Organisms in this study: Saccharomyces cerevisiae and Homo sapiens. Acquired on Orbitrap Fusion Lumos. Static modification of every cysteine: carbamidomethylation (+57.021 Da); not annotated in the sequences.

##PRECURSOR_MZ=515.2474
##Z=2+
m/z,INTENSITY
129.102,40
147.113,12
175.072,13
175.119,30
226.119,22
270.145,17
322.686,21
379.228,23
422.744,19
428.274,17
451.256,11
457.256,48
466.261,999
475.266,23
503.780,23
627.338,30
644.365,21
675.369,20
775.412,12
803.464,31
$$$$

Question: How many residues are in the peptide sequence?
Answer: Peptide length = 8 residues.

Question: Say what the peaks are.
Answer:
175.072,b2
175.119,y1
270.145,b3-H2O
322.686,y5-H3PO4^2
379.228,y6-H3PO4^2
422.744,y7-H3PO4^2
428.274,y3
466.261,parent-H3PO4^2
644.365,y5-H3PO4

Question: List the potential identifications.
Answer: SSLFS(ph)PRR (prob. 0.99)

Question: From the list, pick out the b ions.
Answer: b2.

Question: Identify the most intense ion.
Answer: Peak m/z 466.261 -> parent-H3PO4^2: the whole peptide after loss of phosphoric acid.

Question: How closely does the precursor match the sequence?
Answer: theoretical_mz=515.2475; error=-0.2 ppm.